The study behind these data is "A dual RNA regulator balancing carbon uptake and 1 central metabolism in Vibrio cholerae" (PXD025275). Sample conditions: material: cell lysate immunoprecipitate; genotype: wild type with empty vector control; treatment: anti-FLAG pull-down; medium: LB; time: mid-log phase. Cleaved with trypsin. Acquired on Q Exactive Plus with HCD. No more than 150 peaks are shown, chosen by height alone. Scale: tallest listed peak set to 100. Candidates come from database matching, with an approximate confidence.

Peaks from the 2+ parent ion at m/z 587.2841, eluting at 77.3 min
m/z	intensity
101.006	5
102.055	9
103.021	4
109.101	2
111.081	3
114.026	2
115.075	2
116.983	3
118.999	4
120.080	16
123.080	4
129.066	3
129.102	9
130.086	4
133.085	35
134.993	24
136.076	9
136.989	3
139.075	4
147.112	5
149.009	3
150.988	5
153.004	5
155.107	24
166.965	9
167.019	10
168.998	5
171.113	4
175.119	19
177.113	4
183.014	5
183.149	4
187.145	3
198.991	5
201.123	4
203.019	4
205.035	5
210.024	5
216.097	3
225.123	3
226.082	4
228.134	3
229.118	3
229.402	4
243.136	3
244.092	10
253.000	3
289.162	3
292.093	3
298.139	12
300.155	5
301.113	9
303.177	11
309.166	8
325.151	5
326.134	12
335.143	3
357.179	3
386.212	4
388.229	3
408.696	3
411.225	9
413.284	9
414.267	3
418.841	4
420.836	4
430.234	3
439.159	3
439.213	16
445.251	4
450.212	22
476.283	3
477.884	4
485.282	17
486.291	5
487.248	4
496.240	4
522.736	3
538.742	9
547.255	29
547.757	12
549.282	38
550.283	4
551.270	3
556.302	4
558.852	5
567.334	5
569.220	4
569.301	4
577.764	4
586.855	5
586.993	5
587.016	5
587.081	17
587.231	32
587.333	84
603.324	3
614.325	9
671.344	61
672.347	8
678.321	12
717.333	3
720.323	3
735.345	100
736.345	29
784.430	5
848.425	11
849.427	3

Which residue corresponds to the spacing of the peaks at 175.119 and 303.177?
Subtraction gives 128.058, which matches the residue mass of glutamine (Q) (128.059).

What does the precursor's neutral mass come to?
A neutral mass of 1172.554 Da follows from (m/z − 1.00728) × 2.

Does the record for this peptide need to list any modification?
Reportable modification: yes; cyclisation to pyroglutamate on the N-terminus and oxidation on M8.

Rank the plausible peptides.
[Gln->pyro-Glu]-QDVLGEVM[Oxidation]QR (confidence 99%)

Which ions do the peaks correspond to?
- 102.055: E immonium
- 175.119: y1
- 298.139: a3
- 300.155: internal-LGE
- 303.177: y2
- 326.134: b3
- 386.212: y3-CH4SO
- 411.225: a4
- 439.213: b4
- 450.212: y3
- 485.282: y4-CH4SO
- 496.240: b5
- 549.282: y4
- 550.283: y4 13C
- 614.325: y5-CH4SO
- 671.344: y6-CH4SO
- 672.347: y6-CH4SO 13C
- 678.321: y5
- 717.333: y6-H2O
- 735.345: y6
- 736.345: y6 13C
- 784.430: y7-CH4SO
- 848.425: y7
- 849.427: y7 13C

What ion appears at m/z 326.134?
The ion b3 gives the peak at m/z 326.134; it corresponds to the first 3 residues (QDV), charge 1+.